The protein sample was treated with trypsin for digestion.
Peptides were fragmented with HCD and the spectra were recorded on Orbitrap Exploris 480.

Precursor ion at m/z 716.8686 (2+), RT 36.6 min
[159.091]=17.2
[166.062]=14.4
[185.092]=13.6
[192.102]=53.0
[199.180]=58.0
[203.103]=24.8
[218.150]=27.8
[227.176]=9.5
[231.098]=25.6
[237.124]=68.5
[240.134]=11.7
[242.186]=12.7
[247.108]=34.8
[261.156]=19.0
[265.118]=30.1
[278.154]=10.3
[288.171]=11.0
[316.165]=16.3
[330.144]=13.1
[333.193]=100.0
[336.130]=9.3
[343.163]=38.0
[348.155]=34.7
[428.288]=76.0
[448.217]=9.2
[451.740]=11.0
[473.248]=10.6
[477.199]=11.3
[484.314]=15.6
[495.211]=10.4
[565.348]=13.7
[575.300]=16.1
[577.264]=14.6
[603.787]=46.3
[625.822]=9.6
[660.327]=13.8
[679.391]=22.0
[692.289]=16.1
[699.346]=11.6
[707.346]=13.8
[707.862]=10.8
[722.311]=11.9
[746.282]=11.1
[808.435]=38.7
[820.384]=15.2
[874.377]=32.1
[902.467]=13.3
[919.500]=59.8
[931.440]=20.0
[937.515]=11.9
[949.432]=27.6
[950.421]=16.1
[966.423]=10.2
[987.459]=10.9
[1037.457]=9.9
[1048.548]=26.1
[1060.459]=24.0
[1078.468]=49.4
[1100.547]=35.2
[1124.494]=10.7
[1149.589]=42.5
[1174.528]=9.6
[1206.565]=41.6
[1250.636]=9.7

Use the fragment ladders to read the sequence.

The neutral mass of the precursor (m/z 716.8686, 2+) is 1431.723 Da.

The y ions, taken from the C-terminus, build up from water plus a proton (19.018):
y2 333.193: +314.175 = a mass that would fit K + W
y3 448.217: +115.024 = D
y4 577.264: +129.047 = E
y5 692.289: +115.025 = D
y6 820.384: +128.095 = K
y7 949.432: +129.048 = E
y8 1078.468: +129.036 = E
y9 1206.565: +128.097 = K
Remainder from the last y ion to MH+: 226.16 = a gap consistent with L/I + L/I

We read the b series from the N-terminus, starting from a proton (1.007):
b2 227.176: +226.169 = a gap consistent with L/I + L/I
b4 484.314: +257.138 = a mass that would fit E + K, or R + T
b? 1100.547: +616.233 = a stretch that the mass alone does not identify
How far from the last b ion to MH+ minus water? 314.17 = a mass that would fit K + W

That gives [226.169 Da]KEEKDED[314.175 Da]; these steps do not settle the rest.

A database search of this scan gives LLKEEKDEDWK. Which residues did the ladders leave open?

The gap of 226.169 is LL, calculated 226.168.
The gap of 314.175 is WK, calculated 314.174.
Calculated mass 1431.725 Da; observed 1431.723 Da.

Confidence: high, 99%
Labelled peaks: 333.193: y2, 448.217: y3, 577.264: y4, 692.289: y5, 820.384: y6, 949.432: y7, 1078.468: y8, 1206.565: y9, 603.787: y9^2, 660.327: y10^2, 227.176: b2, 484.314: b4, 1100.547: b9, 316.165: y2-17, 1060.459: y8-18, 199.180: a2, 707.862: precursor-18^2, 159.091: Imm-W